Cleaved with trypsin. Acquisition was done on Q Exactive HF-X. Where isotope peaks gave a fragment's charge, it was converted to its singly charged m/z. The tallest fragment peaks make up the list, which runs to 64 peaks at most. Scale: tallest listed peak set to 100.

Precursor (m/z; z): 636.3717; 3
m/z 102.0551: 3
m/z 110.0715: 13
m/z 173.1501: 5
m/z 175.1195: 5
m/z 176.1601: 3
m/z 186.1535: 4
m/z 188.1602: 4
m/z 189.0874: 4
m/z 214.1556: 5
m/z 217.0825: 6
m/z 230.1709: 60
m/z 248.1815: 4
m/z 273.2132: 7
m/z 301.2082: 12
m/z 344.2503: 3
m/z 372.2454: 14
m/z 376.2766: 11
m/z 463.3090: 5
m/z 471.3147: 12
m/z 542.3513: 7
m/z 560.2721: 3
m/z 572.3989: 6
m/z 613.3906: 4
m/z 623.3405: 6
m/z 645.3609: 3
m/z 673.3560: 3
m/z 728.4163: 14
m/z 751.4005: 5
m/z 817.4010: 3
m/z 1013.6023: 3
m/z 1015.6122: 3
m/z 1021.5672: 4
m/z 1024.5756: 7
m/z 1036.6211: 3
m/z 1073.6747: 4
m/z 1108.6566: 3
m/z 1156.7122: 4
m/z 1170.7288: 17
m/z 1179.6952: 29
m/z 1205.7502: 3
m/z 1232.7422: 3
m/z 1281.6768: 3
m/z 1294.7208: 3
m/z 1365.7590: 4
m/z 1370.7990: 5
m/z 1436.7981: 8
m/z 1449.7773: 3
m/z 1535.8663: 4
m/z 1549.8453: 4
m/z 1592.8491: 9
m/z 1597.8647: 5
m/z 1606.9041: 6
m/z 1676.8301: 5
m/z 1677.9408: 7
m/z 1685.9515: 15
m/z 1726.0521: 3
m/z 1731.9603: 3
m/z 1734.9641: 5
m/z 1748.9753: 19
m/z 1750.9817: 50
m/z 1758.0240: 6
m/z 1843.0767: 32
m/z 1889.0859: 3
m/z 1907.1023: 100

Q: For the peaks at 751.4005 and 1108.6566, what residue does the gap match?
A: Observed 357.2561, residue mass 357.2579, matched to lysine (K) with a TMT 6/10/11-plex tag.

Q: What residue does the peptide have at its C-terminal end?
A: Lysine, written K.

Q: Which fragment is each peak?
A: 376.2766: y(1) +K(+229.16) | 463.3090: y(2) +S | 623.3405: y(3) +C(+57.02) | 751.4005: y(4) +Q | 1108.6566: y(5) +K(+229.16) | 1179.6952: y(6) +A | 1294.7208: y(7) +D | 1365.7590: y(8) +A | 1436.7981: y(9) +A | 1535.8663: y(10) +V | 1606.9041: y(11) +A | 301.2082: b(1) +(+229.16)-A | 372.2454: b(2) +A | 471.3147: b(3) +V | 542.3513: b(4) +A | 613.3906: b(5) +A | 728.4163: b(6) +D | 1156.7122: b(8) +AK(+229.16) | 273.2132: a(1) | 344.2503: a(2) | 1907.1023: parent | 230.1709: whole tag

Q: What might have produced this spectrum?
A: (+229.16)-AAVAADAK(+229.16)QC(+57.02)SK(+229.16)
Conf.: very high, 99%

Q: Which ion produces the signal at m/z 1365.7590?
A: The peak at m/z 1365.7590 belongs to y(8), i.e. the last 8 residues (ADAKQCSK), charge 1+.

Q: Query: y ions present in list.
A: y1, y2, y3, y4, y5, y6, y7, y8, y9, y10 and y11.

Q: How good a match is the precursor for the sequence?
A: The m/z calculates to 636.3711, so the error is +0.9 ppm.

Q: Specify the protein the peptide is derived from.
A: Glutathione hydrolase 1 proenzyme (GGT1, P19440), residues 41 to 52.